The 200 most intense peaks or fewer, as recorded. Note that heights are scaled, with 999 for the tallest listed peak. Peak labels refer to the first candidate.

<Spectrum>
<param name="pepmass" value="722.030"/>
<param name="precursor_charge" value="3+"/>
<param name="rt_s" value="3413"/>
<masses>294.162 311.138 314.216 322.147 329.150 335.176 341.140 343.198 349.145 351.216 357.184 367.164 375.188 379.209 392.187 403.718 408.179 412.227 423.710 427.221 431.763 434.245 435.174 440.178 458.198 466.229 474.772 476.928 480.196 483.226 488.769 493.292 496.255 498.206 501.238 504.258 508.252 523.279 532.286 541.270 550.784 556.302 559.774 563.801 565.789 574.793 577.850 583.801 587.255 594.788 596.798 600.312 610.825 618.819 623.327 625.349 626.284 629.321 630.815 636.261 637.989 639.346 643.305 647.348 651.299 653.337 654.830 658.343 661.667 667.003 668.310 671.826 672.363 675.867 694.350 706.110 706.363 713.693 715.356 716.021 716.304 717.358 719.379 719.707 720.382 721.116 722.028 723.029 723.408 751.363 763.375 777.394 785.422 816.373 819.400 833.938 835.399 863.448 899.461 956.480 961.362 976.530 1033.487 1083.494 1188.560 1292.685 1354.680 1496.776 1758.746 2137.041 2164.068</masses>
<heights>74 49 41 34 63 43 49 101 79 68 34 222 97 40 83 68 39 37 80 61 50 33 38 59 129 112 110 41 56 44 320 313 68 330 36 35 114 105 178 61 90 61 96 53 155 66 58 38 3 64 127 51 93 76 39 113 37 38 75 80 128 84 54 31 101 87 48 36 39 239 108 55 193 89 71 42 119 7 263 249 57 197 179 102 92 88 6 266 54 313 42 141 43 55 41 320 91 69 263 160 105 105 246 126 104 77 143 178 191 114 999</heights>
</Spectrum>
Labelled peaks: [(367.164, "y_3"), (498.206, "y_4"), (668.310, "y_6"), (1188.560, "y_11"), (594.788, "y_11++"), (493.292, "b_4"), (403.718, "b_7++"), (863.448, "b_8"), (976.530, "b_9"), (488.769, "b_9++"), (532.286, "b_10++"), (1496.776, "b_14"), (777.394, "b_15++"), (833.938, "b_16++"), (899.461, "b_17++"), (956.480, "b_18++"), (480.196, "y_4-H2O"), (1083.494, "y_10-H2O"), (423.710, "b_8-NH3++"), (523.279, "b_10-H2O++"), (716.021, "precursor-H2O+++"), (722.028, "precursor+++"), (2164.068, "precursor")]
Call: KQVHPDTGISSKAM(ox)GIMNSF [firm]
Calculated monoisotopic mass: 2163.0453 Da; Explained intensity: 38%; Measured neutral mass: 2163.068 Da

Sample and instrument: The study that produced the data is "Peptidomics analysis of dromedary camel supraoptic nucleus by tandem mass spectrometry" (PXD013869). The sample originates from Camelus dromedarius. Recorded for this sample: run type: fraction series; material: supraoptic nucleus; setting: winter; extract: aqueous 2,5-dihydroxybenzoic acid extract, C18 HPLC fraction. The spectra come from peptides that were not subjected to protease digestion. These spectra were measured on impact HD.